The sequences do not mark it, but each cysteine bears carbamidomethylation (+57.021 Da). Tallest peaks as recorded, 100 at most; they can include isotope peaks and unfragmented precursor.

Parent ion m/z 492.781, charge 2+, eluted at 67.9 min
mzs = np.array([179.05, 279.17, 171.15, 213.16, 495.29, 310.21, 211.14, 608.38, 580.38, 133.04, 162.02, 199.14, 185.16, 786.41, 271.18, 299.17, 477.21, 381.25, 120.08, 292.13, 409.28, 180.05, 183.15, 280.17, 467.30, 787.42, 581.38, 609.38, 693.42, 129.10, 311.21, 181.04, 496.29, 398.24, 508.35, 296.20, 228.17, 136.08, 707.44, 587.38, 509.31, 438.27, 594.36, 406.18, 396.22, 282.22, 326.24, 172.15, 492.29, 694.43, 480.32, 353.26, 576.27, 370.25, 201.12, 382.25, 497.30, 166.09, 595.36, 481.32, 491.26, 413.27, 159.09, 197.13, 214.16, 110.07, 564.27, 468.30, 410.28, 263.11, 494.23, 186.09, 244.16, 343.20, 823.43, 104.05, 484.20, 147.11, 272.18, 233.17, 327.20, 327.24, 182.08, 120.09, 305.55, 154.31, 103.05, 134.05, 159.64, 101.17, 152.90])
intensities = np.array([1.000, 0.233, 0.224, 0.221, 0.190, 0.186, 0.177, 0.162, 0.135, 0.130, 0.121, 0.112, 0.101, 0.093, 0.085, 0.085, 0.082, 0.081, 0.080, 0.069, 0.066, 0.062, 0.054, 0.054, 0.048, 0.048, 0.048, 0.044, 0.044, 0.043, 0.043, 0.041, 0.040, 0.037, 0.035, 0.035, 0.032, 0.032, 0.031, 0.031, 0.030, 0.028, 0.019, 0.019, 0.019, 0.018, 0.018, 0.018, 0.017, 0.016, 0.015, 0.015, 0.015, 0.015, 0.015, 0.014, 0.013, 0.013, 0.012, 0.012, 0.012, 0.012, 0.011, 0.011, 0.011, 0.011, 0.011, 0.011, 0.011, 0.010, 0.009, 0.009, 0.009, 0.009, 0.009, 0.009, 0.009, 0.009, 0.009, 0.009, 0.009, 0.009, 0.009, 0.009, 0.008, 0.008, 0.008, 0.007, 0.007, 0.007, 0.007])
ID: VVPLVAGGIC (99%)
Mods: only the fixed ones
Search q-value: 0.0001
Protein: Pulmonary surfactant-associated protein B (SFTPB, P07988)
Residues: 237-246
Neutral mass: 983.547 Da
Peptide ends: one end was not made by the enzyme
Stretches of unproven order: none
Marked peaks: Imm-C(cam) (133.04); Imm-C(cam) M+1 (134.05); a(2) (171.15); a(2) M+1 (172.15); y(1) (179.05); y(1) M+1 (180.05); int PL-CO (183.15); int LV-CO (185.16); int AGG (186.09); int VP (197.13); b(2) (199.14); int PL (211.14); int LV (213.16); int LV M+1 (214.16); y(2) (292.13); b(3) (296.20); int AGGI (299.17); int VPL (310.21); int VPL M+1 (311.21); int PLVA (381.25); int PLVA M+1 (382.25); y(4) (406.18); b(4) (409.28); b(4) M+1 (410.28); int PLVAG (438.27); y(5) (477.21); int PLVAGG (495.29); int PLVAGG M+1 (496.29); b(5) (508.35); y(6) (576.27); b(8) (693.42); b(8) M+1 (694.43); y(8) (786.41); y(8) M+1 (787.42)

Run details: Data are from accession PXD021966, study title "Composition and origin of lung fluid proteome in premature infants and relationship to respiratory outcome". This sample is of Homo sapiens origin. Sample details: material: tracheal aspirate; clinical group: intubated premature infant with lung injury. The proteins underwent trypsin digestion. Spectra were acquired by HCD fragmentation; the instrument was Q Exactive.